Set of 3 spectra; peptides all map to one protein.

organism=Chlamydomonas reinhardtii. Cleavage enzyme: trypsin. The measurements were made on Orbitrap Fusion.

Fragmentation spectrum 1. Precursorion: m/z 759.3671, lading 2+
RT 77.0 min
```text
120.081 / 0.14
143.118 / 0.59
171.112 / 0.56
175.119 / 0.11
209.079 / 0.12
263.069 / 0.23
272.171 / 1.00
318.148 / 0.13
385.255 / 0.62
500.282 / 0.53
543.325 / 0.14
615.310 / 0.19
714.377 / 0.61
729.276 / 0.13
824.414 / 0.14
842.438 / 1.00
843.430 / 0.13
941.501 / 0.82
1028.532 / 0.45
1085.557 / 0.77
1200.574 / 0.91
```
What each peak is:
| m/z | ion |
|---|---|
| 175.119 | y1 |
| 272.171 | y2 |
| 385.255 | y3 |
| 500.282 | y4 |
| 615.310 | y5 |
| 714.377 | y6 |
| 842.438 | y7 |
| 941.501 | y8 |
| 1028.532 | y9 |
| 1085.557 | y10 |
| 1200.574 | y11 |
| 171.112 | b2 |
| 318.148 | b3 |
| 143.118 | a2 |
| 263.069 | M[+15.9949]D internal |
Top hit: GLM[+15.9949]DGSVQVDDIPR (99%)

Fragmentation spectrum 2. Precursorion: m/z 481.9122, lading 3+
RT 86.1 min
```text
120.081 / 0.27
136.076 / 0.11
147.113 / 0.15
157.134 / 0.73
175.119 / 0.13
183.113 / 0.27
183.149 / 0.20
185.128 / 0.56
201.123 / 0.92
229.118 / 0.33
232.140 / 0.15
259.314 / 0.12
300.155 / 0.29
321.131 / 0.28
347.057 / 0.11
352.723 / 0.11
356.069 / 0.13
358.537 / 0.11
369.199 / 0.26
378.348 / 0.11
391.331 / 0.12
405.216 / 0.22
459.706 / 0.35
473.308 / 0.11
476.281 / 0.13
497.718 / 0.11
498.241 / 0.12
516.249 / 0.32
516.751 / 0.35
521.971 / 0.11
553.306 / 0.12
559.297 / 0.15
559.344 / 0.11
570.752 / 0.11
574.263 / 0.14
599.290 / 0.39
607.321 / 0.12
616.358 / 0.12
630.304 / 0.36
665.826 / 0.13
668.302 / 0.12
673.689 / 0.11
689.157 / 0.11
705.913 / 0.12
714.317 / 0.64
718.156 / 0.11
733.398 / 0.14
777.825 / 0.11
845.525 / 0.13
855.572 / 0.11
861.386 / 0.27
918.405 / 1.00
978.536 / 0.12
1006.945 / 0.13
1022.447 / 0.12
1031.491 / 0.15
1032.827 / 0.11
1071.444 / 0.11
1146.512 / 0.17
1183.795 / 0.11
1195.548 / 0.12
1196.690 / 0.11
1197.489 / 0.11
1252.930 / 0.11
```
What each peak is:
| m/z | ion |
|---|---|
| 175.119 | y1 |
| 232.140 | y2 |
| 369.199 | y3 |
| 498.241 | y4 |
| 599.290 | y5 |
| 714.317 | y6 |
| 861.386 | y7 |
| 918.405 | y8 |
| 459.706 | y8²⁺ |
| 1031.491 | y9 |
| 516.249 | y9²⁺ |
| 1146.512 | y10 |
| 630.304 | y11²⁺ |
| 665.826 | y12²⁺ |
| 185.128 | b2 |
| 157.134 | a2 |
| 201.123 | LD-CO internal |
| 229.118 | LD internal |
| 300.155 | ALD internal |
| 120.081 | imm. F |
| 516.751 | y9²⁺ iso1 |
Top hit: IALDLGFDTEHGR (99%)

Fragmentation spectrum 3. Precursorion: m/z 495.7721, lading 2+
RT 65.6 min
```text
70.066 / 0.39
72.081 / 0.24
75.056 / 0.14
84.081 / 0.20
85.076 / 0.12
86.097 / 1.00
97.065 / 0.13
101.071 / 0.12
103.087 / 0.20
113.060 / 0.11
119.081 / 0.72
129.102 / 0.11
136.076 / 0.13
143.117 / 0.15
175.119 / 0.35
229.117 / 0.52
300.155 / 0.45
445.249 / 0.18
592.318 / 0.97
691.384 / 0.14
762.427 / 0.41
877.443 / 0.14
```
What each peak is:
| m/z | ion |
|---|---|
| 175.119 | y1 |
| 445.249 | y4 |
| 592.318 | y5 |
| 691.384 | y6 |
| 762.427 | y7 |
| 877.443 | y8 |
| 229.117 | b2 |
| 300.155 | b3 |
| 72.081 | imm. V |
| 86.097 | imm. L/I |
| 101.071 | imm. Q |
Top hit: LDAVFAQAR (99%)

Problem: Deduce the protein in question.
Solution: Carboxypeptidase (CHLRE_17g734900v5, A0A2K3CRC1).

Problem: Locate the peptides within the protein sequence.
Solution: LDAVFAQAR (198-206), IALDLGFDTEHGR (269-281), GLMDGSVQVDDIPR (423-436).

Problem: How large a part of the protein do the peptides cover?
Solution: 36 of 556 residues covered (6%).